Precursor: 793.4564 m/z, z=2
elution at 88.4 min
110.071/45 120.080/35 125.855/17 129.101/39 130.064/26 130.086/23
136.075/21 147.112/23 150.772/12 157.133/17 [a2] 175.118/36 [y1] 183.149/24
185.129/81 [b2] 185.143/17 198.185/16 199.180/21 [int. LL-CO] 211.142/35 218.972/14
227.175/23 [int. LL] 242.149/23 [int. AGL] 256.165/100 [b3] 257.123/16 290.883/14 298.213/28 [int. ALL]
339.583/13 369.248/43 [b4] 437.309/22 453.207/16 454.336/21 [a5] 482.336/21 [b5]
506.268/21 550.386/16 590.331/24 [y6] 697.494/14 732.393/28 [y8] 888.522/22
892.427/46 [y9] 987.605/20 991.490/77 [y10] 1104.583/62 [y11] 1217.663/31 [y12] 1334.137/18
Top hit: LAALLIVC[Carbamidomethyl]AAGLTSGR [99%]
Mods: carbamidomethylation on C8 | Precursor mass error: -2.5 ppm | Bonds covered: 9 of 15 | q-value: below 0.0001 | Measured neutral mass: 1584.898 Da | Residues whose order the peaks leave open: L1-A2, G11-G15

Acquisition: Organism(s): Nitrospira moscoviensis. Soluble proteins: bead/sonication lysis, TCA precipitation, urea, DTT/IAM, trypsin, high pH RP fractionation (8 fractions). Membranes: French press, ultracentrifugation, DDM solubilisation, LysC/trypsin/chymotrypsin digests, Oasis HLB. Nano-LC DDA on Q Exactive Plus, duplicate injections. Recorded for this sample: run type: fraction series; strain: M-1; genome: NZ_CP011801.1; material: cells; medium: NOB mineral salts medium with nitrite; setting: membrane bioreactor, steady state; extract: soluble protein fraction, high pH reversed-phase fractionated; fraction: high pH fraction 8. Peptides were produced with trypsin as the protease.